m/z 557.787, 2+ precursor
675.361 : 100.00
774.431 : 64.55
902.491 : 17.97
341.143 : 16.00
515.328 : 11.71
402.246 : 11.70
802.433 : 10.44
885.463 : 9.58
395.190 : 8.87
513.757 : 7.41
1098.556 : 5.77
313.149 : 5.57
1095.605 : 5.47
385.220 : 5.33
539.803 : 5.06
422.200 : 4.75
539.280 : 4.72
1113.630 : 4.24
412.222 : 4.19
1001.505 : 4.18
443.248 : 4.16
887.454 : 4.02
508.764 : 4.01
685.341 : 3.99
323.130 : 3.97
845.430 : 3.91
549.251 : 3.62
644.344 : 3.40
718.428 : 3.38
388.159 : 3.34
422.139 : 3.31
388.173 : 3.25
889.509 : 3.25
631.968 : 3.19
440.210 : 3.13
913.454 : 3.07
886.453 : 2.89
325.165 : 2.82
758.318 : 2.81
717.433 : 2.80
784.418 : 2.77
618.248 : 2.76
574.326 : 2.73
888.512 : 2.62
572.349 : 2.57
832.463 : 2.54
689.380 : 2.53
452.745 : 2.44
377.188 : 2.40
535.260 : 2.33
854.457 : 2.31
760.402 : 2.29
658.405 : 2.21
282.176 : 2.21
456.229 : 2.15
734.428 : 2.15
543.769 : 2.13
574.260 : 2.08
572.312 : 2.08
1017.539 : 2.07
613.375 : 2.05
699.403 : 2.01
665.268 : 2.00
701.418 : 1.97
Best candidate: (+26.02)-ADQVC(+57.02)INLR
Match confidence: 85%
Could also be: none
Modified residues: an acetaldehyde adduct on the N-terminus and carbamidomethylation on C5 | Monoisotopic mass: 1113.5601 Da | Intensity explained: 60% | Cleavages seen: 5 of 8 | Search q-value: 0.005 | Precursor neutral mass: 1113.559 Da
Peak annotations: 402.246 y3, 515.328 y4, 675.361 y5, 774.431 y6, 902.491 y7, 341.143 b3, 440.210 b4, 385.220 y3-NH3, 885.463 y7-NH3, 323.130 b3-H2O, 422.200 b4-H2O, 313.149 a3, 412.222 a4

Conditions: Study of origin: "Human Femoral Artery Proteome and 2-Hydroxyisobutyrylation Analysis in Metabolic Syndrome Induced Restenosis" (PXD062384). Source species: Homo sapiens. Cleavage enzyme: trypsin. What were the spectra measured on? timsTOF Pro. Multiply charged fragments may be listed at their singly charged m/z, since the data were charge-deconvoluted.